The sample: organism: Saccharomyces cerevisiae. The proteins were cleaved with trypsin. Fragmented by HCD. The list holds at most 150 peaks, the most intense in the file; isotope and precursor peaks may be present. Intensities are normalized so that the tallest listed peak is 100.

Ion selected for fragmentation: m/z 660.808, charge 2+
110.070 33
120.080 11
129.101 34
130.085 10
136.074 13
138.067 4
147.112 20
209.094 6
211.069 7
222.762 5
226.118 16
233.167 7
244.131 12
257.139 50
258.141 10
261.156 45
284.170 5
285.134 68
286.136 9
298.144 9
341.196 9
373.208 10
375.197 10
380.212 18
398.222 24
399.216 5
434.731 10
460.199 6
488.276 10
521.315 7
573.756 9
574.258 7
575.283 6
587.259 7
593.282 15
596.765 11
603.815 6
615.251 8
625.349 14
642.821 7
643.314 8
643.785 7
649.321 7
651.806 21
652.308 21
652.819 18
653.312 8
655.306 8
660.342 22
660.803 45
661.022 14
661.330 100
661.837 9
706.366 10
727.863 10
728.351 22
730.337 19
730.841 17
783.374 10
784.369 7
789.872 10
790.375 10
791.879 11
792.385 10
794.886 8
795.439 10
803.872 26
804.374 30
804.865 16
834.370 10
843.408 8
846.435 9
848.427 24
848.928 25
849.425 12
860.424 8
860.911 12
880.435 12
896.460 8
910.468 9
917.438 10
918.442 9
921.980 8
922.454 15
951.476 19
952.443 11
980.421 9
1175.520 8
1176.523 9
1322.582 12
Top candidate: GGTFDHIHDGHK, medium, 75%; or something else, very low, 25%
Precursor neutral mass: 1319.601 Da
Marked peaks: 147.112 -> y1 | 284.170 -> y2 | 341.196 -> y3 | 593.282 -> y5 | 706.366 -> y6 | 843.408 -> y7 | 615.251 -> b6 | 728.351 -> b7 | 980.421 -> b9 | 129.101 -> y1-H2O | 130.085 -> y1-NH3 | 587.259 -> a6 | 651.806 -> precursor-H2O^2 | 660.803 -> precursor^2 | 110.070 -> imm H | 120.080 -> imm F | 652.308 -> precursor-H2O^2 13C